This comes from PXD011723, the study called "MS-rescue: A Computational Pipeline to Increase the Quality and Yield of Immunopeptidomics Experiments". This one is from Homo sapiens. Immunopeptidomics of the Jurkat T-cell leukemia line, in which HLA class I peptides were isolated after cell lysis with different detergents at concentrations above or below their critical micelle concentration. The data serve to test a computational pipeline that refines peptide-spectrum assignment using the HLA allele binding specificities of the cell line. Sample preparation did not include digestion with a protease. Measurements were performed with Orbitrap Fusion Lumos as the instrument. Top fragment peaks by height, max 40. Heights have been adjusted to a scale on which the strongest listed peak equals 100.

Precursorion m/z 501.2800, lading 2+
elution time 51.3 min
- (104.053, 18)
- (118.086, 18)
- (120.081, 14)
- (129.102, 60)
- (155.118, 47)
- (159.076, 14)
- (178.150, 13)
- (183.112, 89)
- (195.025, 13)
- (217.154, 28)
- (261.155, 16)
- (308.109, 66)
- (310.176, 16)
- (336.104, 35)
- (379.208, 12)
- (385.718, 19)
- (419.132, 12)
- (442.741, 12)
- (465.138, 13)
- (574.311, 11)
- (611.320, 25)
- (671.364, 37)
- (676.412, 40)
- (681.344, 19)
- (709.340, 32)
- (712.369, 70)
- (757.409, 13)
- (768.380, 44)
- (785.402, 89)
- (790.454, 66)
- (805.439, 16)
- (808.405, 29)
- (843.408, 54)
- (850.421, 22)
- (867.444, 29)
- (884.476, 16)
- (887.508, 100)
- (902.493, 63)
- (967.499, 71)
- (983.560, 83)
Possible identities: {"NPNGRFVVV": "confident, 99%"}
Calculated monoisotopic mass: 1000.5454 Da; Precursor error: +0.0 ppm; Backbone bonds with an ion: 5 of 8; Protein match: Coatomer subunit beta' (COPB2, P35606); Residues: 361-369; Taxon: Homo sapiens; Order taken from the database: G4-V7
Fragment matches:
mz,ion
118.086,y1
120.081,imm F
217.154,y2
442.741,b8²⁺
671.364,internal PNGRFV
676.412,y6
757.409,a7
768.380,b7-NH3
785.402,b7
790.454,y7
867.444,b8-NH3
884.476,b8
887.508,y8